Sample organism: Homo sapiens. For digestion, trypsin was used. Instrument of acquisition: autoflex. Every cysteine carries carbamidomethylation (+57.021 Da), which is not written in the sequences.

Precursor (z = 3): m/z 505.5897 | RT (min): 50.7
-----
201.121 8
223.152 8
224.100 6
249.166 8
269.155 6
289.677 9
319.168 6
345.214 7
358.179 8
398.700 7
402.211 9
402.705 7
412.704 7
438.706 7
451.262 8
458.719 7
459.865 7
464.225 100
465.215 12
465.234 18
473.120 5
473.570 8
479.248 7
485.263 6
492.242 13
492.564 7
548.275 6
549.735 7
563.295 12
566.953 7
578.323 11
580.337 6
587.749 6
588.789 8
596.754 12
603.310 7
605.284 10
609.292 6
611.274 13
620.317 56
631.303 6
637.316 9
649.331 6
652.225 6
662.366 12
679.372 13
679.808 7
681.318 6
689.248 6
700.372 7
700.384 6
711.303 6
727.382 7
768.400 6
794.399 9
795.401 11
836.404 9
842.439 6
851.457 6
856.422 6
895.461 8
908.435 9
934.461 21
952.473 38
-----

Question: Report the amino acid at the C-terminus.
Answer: Residue: arginine (R).

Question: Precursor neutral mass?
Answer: The calculation (m/z − 1.00728) × 3 returns 1513.747 Da.

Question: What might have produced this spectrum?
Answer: N[Deamidated]LLHVTDTGVGMTR
Probability correct: 0.98

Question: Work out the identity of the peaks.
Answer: 464.23 = y4 | 563.30 = y5 | 620.32 = y6 | 836.40 = y8 | 700.37 = y13^2 | 578.32 = b5 | 679.37 = b6 | 794.40 = b7 | 895.46 = b8 | 952.47 = b9 | 224.10 = y4-NH3^2 | 934.46 = b9-H2O | 201.12 = a2 | 451.26 = internal LHVT

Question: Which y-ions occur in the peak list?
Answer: y4, y5, y6, y8 and y13.

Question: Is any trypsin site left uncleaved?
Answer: Missed sites: 0.